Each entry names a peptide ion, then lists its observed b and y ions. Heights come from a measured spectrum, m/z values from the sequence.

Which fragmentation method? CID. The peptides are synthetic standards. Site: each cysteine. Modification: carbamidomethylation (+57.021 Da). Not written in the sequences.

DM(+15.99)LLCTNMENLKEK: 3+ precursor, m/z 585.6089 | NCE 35
(259.171,5) (y4^2)
(263.070,166) (b2)
(276.155,21) (y2)
(316.192,14) (y5^2)
(376.154,119) (b3)
(380.714,10) (y6^2)
(404.250,22) (y3)
(446.234,18) (y7^2)
(489.238,44) (b4)
(503.255,34) (y8^2)
(517.334,28) (y4)
(553.779,120) (y9^2)
(631.377,26) (y5)
(633.794,365) (y10^2)
(649.268,15) (b5)
(690.336,619) (y11^2)
(740.336,34) (b12^2)
(746.879,999) (y12^2)
(750.316,11) (b6)
(760.420,38) (y6)
(804.857,16) (b13^2)
(820.396,18) (y13^2)
(864.359,6) (b7)
(891.460,14) (y7)
(995.399,8) (b8)
(1005.503,9) (y8)
(1106.551,4) (y9)
(1124.442,1) (b9)
(1238.485,2) (b10)
(1266.582,1) (y10)
(1351.569,2) (b11)

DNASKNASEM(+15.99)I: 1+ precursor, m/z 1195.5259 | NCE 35
(388.146,48) (b4)
(408.180,12) (y3)
(495.212,22) (y4)
(516.241,43) (b5)
(566.249,12) (y5)
(630.284,232) (b6)
(680.292,116) (y6)
(701.321,293) (b7)
(788.353,156) (b8)
(808.387,165) (y7)
(895.419,209) (y8)
(917.396,470) (b9)
(966.456,146) (y9)
(1064.431,264) (b10)
(1080.499,999) (y10)

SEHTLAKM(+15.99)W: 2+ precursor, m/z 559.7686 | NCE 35
(205.097,42) (y1)
(217.082,7) (b2)
(276.136,1) (y4^2)
(320.158,1) (b6^2)
(352.133,135) (y2)
(354.141,103) (b3)
(383.202,2) (y6^2)
(384.206,4) (b7^2)
(451.731,633) (y7^2)
(455.188,101) (b4)
(457.724,171) (b8^2)
(480.228,118) (y3)
(516.253,16) (y8^2)
(551.265,999) (y4)
(568.273,65) (b5)
(639.310,172) (b6)
(664.349,130) (y5)
(765.396,214) (y6)
(767.405,216) (b7)
(902.455,34) (y7)
(914.440,84) (b8)

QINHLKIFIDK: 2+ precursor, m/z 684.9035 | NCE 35
(242.150,166) (b2)
(262.140,578) (y2)
(318.192,15) (y5^2)
(356.193,119) (b3)
(367.719,54) (b6^2)
(375.224,302) (y3)
(382.239,73) (y6^2)
(424.261,174) (b7^2)
(493.252,203) (b4)
(497.795,110) (b8^2)
(507.311,206) (y8^2)
(522.292,999) (y4)
(554.337,342) (b9^2)
(564.332,719) (y9^2)
(606.336,325) (b5)
(620.874,728) (y10^2)
(635.376,618) (y5)
(734.431,142) (b6)
(763.471,691) (y6)
(847.515,292) (b7)
(876.555,498) (y7)
(994.583,171) (b8)
(1013.614,348) (y8)
(1107.667,354) (b9)
(1127.657,565) (y9)
(1222.694,418) (b10)
(1240.741,80) (y10)

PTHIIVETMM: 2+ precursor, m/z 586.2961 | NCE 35
(199.108,7) (b2)
(281.099,137) (y2)
(331.205,14) (b6^2)
(336.167,21) (b3)
(382.146,138) (y3)
(446.250,213) (b8^2)
(449.251,108) (b4)
(487.246,52) (y8^2)
(511.189,902) (y4)
(537.770,27) (y9^2)
(562.335,359) (b5)
(610.258,190) (y5)
(661.403,999) (b6)
(723.342,60) (y6)
(790.446,210) (b7)
(836.426,13) (y7)
(891.493,263) (b8)
(973.485,7) (y8)
(1022.534,186) (b9)
(1074.532,3) (y9)